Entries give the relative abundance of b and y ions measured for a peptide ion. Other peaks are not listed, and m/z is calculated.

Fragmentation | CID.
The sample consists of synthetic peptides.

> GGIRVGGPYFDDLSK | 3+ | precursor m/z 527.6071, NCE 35
724.351   100 = y6
492.737   84 = y8²⁺
577.283   53 = y5
597.347   51 = b7
429.235   47 = b9²⁺
362.679   29 = y6²⁺
677.344   29 = y12²⁺
347.229   25 = y3
887.415   22 = y7
242.156   19 = b5²⁺
857.463   18 = b9
733.886   16 = y13²⁺
462.256   13 = y4
502.769   13 = b10²⁺
599.293   13 = y11²⁺
540.325   11 = b6
617.796   11 = b12²⁺
717.854   11 = b14²⁺
483.304   9 = b5
560.283   9 = b11²⁺
674.338   8 = b13²⁺
384.235   6 = b4
762.396   5 = y14²⁺
549.759   4 = y10²⁺
234.145   3 = y2
270.666   3 = b6²⁺
299.177   3 = b7²⁺
444.211   3 = y7²⁺
228.134   2 = b3
694.399   2 = b8
984.467   2 = y8

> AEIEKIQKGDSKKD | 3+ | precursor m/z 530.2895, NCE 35
694.891   100 = y12²⁺
664.364   19 = b12²⁺
638.349   18 = y11²⁺
573.828   15 = y10²⁺
201.087   11 = b2
556.801   8 = b10²⁺
649.315   8 = y6
477.267   7 = y4
759.412   7 = y13²⁺
499.287   5 = b9²⁺
509.780   5 = y9²⁺
262.140   4 = y2
325.161   4 = y6²⁺
443.214   4 = b4
453.238   4 = y8²⁺
314.171   3 = b3
777.410   3 = y7
812.451   3 = b7
389.209   2 = y7²⁺
470.777   2 = b8²⁺
592.294   2 = y5
684.393   2 = b6
728.412   2 = b13²⁺
940.546   2 = b8
286.158   1 = b5²⁺
390.235   1 = y3

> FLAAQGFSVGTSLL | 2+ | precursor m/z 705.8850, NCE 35
676.388   100 = y7
735.382   72 = b7
921.483   36 = b9
1079.573   34 = y11
880.477   29 = y9
490.287   28 = y5
589.356   27 = y6
531.293   25 = b5
1008.536   25 = y10
822.414   21 = b8
332.218   18 = y3
1166.584   17 = b12
823.456   15 = y8
403.234   11 = b4
588.314   6 = b6
245.186   5 = y2
261.160   5 = b2
978.504   5 = b10
1279.668   5 = b13
433.266   4 = y4
1150.610   4 = y12

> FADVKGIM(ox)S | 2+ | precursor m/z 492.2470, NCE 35
439.726   100 = b8²⁺
765.381   88 = y7
219.113   34 = b2
731.409   26 = b7
551.286   24 = y5
334.140   19 = b3
433.208   18 = b4
650.354   15 = y6
253.085   12 = y2
836.418   11 = y8
423.191   10 = y4
878.444   9 = b8
561.303   7 = b5
418.713   4 = y8²⁺
618.325   3 = b6
366.169   2 = y3
383.194   2 = y7²⁺

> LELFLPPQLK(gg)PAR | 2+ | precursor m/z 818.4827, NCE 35
1020.595   100 = y8
510.801   27 = y8²⁺
616.370   16 = b5
503.286   14 = b4
1133.679   7 = y9
356.218   6 = b3
697.419   6 = y11²⁺
343.209   4 = y3
567.343   4 = y9²⁺
810.476   4 = b7
923.542   4 = y7
1293.757   4 = b10
585.347   3 = y4
640.877   3 = y10²⁺
761.941   3 = y12²⁺
462.275   2 = y7²⁺
698.431   2 = y5
713.423   2 = b6
1051.619   2 = b9
243.134   1 = b2
695.908   1 = b11²⁺
1280.747   1 = y10
1461.846   1 = b12

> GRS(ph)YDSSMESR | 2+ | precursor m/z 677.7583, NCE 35
659.219   100 = b5
696.298   53 = y6
262.151   27 = y2
974.388   15 = y8
1093.366   14 = b9
811.325   11 = y7
609.266   8 = y5
381.128   5 = b3
1141.387   5 = y9
214.130   3 = b2
391.194   3 = y3
522.234   3 = y4
649.248   3 = y10²⁺
547.186   2 = b9²⁺
746.250   2 = b6
964.323   2 = b8
544.192   1 = b4
571.197   1 = y9²⁺
590.702   1 = b10²⁺
1180.398   1 = b10

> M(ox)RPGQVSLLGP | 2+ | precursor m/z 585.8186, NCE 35
528.287   100 = b10²⁺
998.545   61 = b9
499.776   57 = b9²⁺
885.461   37 = b8
1055.567   22 = b10
286.176   13 = y3
867.493   13 = y9
173.092   12 = y2
486.292   12 = y5
443.234   9 = b8²⁺
685.345   9 = b6
772.377   6 = b7
304.144   5 = b2
399.260   5 = y4
512.301   4 = y10²⁺
386.692   2 = b7²⁺
1023.595   2 = y10
401.197   1 = b3
458.218   1 = b4

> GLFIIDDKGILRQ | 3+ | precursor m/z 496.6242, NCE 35
659.376   100 = b6
529.346   25 = y4
585.846   24 = y10²⁺
586.367   22 = y5
416.262   11 = y3
536.805   8 = b10²⁺
318.181   7 = b3
431.265   7 = b4
472.762   6 = y8²⁺
171.113   4 = b2
415.248   3 = y7²⁺
451.753   3 = b8²⁺
544.349   3 = b5
959.520   3 = b9
671.398   2 = b12²⁺
480.263   1 = b9²⁺